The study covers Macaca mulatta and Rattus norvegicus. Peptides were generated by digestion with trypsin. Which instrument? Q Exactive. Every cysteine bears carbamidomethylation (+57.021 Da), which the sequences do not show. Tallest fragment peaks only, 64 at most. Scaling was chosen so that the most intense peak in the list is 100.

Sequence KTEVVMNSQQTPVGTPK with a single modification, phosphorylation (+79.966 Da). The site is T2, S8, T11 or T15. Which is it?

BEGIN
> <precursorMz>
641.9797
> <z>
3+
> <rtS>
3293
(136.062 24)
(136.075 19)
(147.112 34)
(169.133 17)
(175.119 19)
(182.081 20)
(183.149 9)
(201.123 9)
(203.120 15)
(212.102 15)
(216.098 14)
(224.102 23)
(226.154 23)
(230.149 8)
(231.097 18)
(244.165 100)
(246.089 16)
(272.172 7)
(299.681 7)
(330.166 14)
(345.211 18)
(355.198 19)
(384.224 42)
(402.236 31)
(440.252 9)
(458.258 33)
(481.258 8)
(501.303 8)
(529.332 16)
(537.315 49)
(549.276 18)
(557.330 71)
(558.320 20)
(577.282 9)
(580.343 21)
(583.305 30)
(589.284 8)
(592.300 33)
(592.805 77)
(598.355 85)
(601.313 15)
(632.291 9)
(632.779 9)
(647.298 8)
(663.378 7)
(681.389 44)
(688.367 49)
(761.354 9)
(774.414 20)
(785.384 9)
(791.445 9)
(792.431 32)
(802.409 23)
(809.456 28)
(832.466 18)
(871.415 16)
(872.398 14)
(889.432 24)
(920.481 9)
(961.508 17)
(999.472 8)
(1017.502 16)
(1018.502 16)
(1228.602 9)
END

Site = T11; peptide = KTEVVMNSQQT[+79.9663]PVGTPK. There is a fit between b8+ at 889.432 and b9+ at 1017.502 and T11, and none between b8+ at 889.432 and b9+ at 1017.502 and S8. There is a fit between y3+ at 345.211, y4+ at 402.236 and y6+ at 598.355 and T11, and none between y3+ at 345.211, y4+ at 402.236 and y6+ at 598.355 and T15. Judged by b4+ at 458.258, b5+ at 557.330 and b6+ at 688.367, the fit is to T11 and not to T2.

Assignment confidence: high
Peak identities: y2+ 244.165, y6+ 598.355, b5+ 557.330, b6+ 688.367, y7-H3PO4+ 681.389, y4-H2O+ 384.224, y1+ 147.112, b4+ 458.258, y4+ 402.236, y8-H3PO4+ 809.456, b8+ 889.432, b7+ 802.409, y2-H2O+ 226.154, y6-H2O+ 580.343, a7+ 774.414, int. PVGT 355.198, y3+ 345.211, int. TE 231.097, b9+ iso1 1018.502, int. MN 246.089, b9+ 1017.502, a5+ 529.332, int. TEV 330.166, int. SQ 216.098, b4-H2O+ 440.252, b7-NH3+ 785.384, b11-H3PO4+ 1228.602, y7-H2O+ 761.354, b2+ 230.149, y5+ 501.303, y6++ 299.681